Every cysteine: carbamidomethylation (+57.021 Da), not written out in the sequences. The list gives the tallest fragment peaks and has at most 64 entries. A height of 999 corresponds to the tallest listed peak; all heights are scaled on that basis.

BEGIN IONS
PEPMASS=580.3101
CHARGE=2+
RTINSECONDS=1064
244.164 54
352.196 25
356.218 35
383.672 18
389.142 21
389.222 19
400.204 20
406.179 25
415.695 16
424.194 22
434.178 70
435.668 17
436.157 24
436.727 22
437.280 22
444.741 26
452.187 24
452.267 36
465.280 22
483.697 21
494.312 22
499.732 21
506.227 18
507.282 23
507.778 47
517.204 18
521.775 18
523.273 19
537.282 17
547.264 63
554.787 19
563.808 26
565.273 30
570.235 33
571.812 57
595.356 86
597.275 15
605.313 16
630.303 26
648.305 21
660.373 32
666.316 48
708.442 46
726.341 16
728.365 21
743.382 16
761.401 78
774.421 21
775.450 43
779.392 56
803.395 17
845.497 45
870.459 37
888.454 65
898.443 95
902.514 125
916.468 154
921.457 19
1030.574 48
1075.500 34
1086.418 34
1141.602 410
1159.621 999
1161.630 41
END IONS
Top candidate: EQGHITLHPK
How sure: high
Competing matches: -
Modified residues: none | Molecular formula: C51H82N16O15 | Share of listed intensity explained: 61%
Assignments: 244.16 -> y2; 352.20 -> internal-HIT; 424.19 -> a4; 434.18 -> b4-H2O; 452.19 -> b4; 465.28 -> internal-HITL; 494.31 -> y4; 507.28 -> y9-NH3 2+; 547.26 -> b5-H2O; 565.27 -> b5; 571.81 -> prec-NH3 2+; 595.36 -> y5; 648.31 -> b6-H2O; 666.32 -> b6; 708.44 -> y6; 761.40 -> b7-H2O; 779.39 -> b7; 845.50 -> y7; 898.44 -> b8-H2O; 902.51 -> y8; 916.47 -> b8; 1030.57 -> y9; 1159.62 -> prec

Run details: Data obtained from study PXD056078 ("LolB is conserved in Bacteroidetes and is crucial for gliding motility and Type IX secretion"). Source species: Flavobacterium johnsoniae. The enzyme used for digestion was trypsin. The mass spectrometer was timsTOF Pro.